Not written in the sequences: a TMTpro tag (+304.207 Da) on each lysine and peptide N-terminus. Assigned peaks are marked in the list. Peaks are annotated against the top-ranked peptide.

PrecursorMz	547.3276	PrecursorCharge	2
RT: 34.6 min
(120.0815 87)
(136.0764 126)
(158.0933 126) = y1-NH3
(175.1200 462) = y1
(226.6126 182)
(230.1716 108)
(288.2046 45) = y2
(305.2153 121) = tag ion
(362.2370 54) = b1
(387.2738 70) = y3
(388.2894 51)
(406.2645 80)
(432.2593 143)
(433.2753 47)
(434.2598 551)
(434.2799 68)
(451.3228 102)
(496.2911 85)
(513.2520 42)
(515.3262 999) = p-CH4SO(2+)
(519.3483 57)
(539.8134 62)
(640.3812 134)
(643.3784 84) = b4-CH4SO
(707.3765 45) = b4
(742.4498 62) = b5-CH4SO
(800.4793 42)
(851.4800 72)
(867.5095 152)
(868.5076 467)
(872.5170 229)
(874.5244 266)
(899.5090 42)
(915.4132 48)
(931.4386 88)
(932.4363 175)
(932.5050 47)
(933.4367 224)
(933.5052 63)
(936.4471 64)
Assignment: GPM(ox)TVLR (probable, 90%)
Precursor error: +11.0 ppm
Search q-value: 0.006
Protein's organism: Mus musculus
Observed mass: 1092.641 Da

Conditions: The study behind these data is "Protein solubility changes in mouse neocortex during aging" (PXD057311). Species of origin: Mus musculus. The digest was prepared with trypsin. These are HCD spectra acquired on Orbitrap Exploris 480.